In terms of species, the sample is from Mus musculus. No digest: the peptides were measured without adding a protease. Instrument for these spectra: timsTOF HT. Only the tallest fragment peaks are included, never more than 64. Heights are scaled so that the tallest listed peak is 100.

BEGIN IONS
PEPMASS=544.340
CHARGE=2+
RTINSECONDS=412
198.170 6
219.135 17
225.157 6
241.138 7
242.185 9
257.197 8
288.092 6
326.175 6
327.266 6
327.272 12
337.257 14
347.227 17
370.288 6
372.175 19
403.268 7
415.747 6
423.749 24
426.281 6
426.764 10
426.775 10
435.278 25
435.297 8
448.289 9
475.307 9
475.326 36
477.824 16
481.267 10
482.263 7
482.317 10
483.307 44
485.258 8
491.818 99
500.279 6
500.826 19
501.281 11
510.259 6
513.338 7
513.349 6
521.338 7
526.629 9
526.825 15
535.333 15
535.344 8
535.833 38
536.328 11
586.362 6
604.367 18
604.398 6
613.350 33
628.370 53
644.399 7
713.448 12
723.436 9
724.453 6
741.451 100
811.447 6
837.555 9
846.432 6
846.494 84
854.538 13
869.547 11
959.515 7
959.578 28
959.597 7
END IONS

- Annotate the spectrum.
  y_2 at 219.14 | b_2-NH3 at 225.16 | b_2 at 242.19 | internal-KK at 257.20 | a_3 at 327.27 | b_3-H2O at 337.26 | y_3 at 347.23 | internal-LEE at 372.18 | y_7²⁺ at 423.75 | b_7-NH3²⁺ at 426.76 | b_7²⁺ at 435.28 | y_4 at 475.33 | b_8-NH3²⁺ at 483.31 | internal-ILEE at 485.26 | b_8²⁺ at 491.82 | precursor-H2O²⁺ at 535.33 | precursor-NH3²⁺ at 535.83 | y_5-H2O at 586.36 | y_5 at 604.37 | b_5 at 613.35 | b_6-H2O at 723.44 | b_6 at 741.45 | y_7 at 846.49 | b_7 at 869.55 | y_8 at 959.58

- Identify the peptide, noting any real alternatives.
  {"KILEEKKLS": 0.99}

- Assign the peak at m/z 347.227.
  The identity of the m/z 347.227 peak is y_3: the last 3 residues (KLS), charge 1+.

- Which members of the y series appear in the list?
  y2, y3, y4, y5, y7 and y8.